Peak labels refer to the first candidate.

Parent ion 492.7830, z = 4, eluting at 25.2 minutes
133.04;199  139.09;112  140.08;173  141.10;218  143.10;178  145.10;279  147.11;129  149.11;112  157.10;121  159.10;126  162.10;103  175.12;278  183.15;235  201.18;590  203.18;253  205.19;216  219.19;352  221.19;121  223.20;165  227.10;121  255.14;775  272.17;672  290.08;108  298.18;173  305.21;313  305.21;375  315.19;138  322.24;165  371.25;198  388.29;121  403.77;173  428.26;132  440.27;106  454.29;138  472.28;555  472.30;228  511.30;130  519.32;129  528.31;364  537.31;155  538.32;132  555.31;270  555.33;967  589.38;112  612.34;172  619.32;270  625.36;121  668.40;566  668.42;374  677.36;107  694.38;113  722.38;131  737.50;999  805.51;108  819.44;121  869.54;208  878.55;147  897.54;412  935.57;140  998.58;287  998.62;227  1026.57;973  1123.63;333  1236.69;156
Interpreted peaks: 175.12 = y1 +R, 272.17 = y2 +P, 472.28 = y4 +TV, 619.32 = y5 +M[+15.9949], 737.50 = b1 +[+304.2054]-K[+304.2054], 897.54 = b2 +C[+57.0215], 1026.57 = b3 +E, 1123.63 = b4 +P, 1236.69 = b5 +I, 255.14 = y2-NH3, 668.40 = y6-CH4SO, 440.27 = b2-H2O^2, 869.54 = a2, 998.58 = a3, 133.04 = imm. C(cam), 305.21 = whole tag
Potential peptides:
- [+304.2054]-K[+304.2054]C[+57.0215]EPIIM[+15.9949]TVPR (0.99)
Chemical formula: C72[13C]14H150N22[15N]2O23S2
Monoisotopic mass: 1967.1157 Da
Mass error: -6.5 ppm
Explained intensity: 43%
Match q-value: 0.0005
Measured neutral mass: 1967.103 Da
Stretches of unproven order: T8-V9

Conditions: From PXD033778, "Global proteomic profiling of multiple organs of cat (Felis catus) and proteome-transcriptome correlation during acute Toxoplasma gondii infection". Taxon: Felis catus. Cats were orally infected with Toxoplasma gondii PRU cysts or given PBS, and six organs were harvested on day 7 post-infection. iTRAQ 8-plex proteomics compared infected and control cats in each organ. Experimental condition: time: 7 days post-infection. Protease used: trypsin. Tandem mass spectra were obtained on TripleTOF 5600.